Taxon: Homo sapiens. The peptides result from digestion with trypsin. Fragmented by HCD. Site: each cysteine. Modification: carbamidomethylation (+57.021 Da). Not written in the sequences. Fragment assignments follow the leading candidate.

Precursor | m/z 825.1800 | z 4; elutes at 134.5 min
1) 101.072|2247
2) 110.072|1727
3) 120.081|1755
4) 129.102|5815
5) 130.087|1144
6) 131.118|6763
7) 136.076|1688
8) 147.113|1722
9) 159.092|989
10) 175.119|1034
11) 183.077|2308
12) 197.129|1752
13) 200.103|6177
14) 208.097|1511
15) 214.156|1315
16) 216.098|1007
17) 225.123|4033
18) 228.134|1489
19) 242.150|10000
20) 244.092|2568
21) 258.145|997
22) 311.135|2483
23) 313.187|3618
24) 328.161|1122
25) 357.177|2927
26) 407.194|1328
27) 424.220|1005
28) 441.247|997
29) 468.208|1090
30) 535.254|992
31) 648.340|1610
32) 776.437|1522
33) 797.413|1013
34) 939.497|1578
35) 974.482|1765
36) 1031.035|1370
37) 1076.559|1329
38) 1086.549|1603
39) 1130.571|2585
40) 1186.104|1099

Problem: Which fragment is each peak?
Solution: 147.113 y1 +K, 407.194 y3 +ME, 535.254 y4 +Q, 648.340 y5 +L, 776.437 y6 +K, 939.497 y7 +Y, 1076.559 y8 +H, 974.482 y16++, 1031.035 y17++ +L, 1130.571 y19++ +AQ, 242.150 b2 +LQ, 313.187 b3 +A, 441.247 b4 +Q, 797.413 b7 +LNE, 129.102 y1-H2O, 130.087 y1-NH3, 258.145 y2-H2O, 1086.549 y18-NH3++, 1186.104 y20-NH3++, 225.123 b2-NH3, 424.220 b4-NH3, 214.156 a2, 200.103 internal-QA, 216.098 internal-SQ, 228.134 internal-LN, 244.092 internal-NE, 328.161 internal-QAQ, 357.177 internal-LNE, 101.072 imm Q, 110.072 imm H, 136.076 imm Y

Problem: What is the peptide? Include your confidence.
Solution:
- LQAQLNELQAQLSQKEQAAEHYKLQMEK, 0.99

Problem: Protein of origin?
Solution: Nuclear mitotic apparatus protein 1 (NUMA1, Q14980), residues 1589 to 1616.

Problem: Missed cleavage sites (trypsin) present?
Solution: 2, located after K15 and K23.